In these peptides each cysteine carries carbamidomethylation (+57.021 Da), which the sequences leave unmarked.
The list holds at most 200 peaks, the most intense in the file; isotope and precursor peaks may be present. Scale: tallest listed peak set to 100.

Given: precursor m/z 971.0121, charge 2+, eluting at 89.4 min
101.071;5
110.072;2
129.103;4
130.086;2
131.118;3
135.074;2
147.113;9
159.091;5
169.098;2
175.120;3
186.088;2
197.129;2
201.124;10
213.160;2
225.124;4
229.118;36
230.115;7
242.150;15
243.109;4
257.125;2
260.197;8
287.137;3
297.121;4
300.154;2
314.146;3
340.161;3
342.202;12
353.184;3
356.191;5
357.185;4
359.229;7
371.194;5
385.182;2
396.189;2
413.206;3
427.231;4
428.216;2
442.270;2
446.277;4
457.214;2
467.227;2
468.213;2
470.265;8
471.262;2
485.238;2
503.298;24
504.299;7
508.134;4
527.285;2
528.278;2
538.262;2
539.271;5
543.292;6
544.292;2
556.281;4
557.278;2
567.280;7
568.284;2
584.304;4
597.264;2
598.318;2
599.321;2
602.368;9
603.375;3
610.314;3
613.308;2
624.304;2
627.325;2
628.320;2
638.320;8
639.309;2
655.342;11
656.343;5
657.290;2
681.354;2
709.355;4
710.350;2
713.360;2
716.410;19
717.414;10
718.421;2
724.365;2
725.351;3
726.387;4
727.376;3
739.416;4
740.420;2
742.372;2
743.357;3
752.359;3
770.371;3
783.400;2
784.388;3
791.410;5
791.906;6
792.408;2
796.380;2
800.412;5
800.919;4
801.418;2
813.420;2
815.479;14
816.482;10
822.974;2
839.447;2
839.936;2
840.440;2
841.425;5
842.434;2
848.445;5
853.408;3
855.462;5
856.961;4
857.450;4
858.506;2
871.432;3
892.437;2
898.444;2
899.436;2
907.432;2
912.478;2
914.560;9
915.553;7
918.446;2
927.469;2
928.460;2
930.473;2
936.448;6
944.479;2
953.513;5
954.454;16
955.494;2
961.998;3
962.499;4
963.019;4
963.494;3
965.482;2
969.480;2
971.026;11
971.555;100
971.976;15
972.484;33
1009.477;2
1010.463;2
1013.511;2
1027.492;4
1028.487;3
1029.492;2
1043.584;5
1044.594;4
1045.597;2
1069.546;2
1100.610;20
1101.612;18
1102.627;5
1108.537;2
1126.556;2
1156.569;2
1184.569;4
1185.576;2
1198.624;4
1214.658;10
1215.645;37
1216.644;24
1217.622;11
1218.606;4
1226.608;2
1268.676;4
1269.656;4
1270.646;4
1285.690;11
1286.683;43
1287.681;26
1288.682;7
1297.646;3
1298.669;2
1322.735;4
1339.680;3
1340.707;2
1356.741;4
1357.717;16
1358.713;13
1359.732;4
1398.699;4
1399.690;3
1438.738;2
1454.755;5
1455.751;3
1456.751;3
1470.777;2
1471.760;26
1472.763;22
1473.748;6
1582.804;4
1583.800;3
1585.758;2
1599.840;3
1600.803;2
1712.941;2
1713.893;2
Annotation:
ion	m/z
y12	1286.68
y11	1215.65
b2	229.12
y14	1471.76
y12 isotope	1287.68
y4	503.30
y11 isotope	1216.64
y14 isotope	1472.76
y10	1100.61
y6	716.41
y10 isotope	1101.61
y13	1357.72
internal-LQ	242.15
y7	815.48
y13 isotope	1358.71
b3	342.20
b6	655.34
a2	201.12
y6 isotope	717.41
y7 isotope	816.48
y5	602.37
y8	914.56
y1	147.11
b6-NH3	638.32
b4	470.27
y2	260.20
y4 isotope	504.30
b5-NH3	567.28
y12 2nd isotope	1288.68
y15-NH3++	791.91
Q immonium	101.07
y15++	800.41
y15-H2O++	791.41
internal-LQN	356.19
W immonium	159.09
y9	1043.58
internal-ELQ	371.19
y14-NH3	1454.76
y16-NH3++	848.45
b6 isotope	656.34
precursor-NH3++	962.50
y3	446.28
y16++	856.96
y9 isotope	1044.59
y1-H2O	129.10
internal-LQNA	427.23
y15-NH3	1582.80
y12-H2O	1268.68
b7	726.39
y12-NH3	1269.66
y15++ isotope	800.92
internal-QN	243.11
b7-NH3	709.36
b5	584.30
y11-NH3	1198.62
b10	1027.49
y15-NH3 isotope	1583.80
y14-H2O++	727.38
internal-QNA	314.15
b10 isotope	1028.49
precursor-H2O++	962.00
y15	1599.84
internal-ELQ-H2O	353.18
y5 isotope	603.38
y14-NH3 isotope	1455.75
y14-NH3 2nd isotope	1456.75
y13-H2O	1339.68
b11	1126.56
y1-NH3	130.09
internal-QNAA	385.18
y15-NH3++ isotope	792.41
internal-NAA	257.13
b9	898.44
y13-NH3	1340.71
a4	442.27
y17-H2O++	912.48
y11-H2O++	599.32
b5-NH3 isotope	568.28
b10-NH3	1010.46
b14	1438.74
y15++ 2nd isotope	801.42
internal-NA	186.09
internal-ELQN	485.24
y6 2nd isotope	718.42
y9 2nd isotope	1045.60
b11-H2O	1108.54
b10 2nd isotope	1029.49
b10-H2O	1009.48
Proposed peptide: VELQNAAN[Deamidated]GEVVNVGWIK, probability 0.98
Mods: deamidation on N8 | Precursor mass error: +4.8 ppm | Intensity explained: 58% | Precursor neutral mass: 1940.010 Da

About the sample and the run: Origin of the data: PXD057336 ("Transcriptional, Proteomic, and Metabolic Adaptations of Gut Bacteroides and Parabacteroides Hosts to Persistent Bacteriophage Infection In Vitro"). The proteins had been digested by trypsin. Note that the data were acquired on Orbitrap Exploris 480 with HCD fragmentation.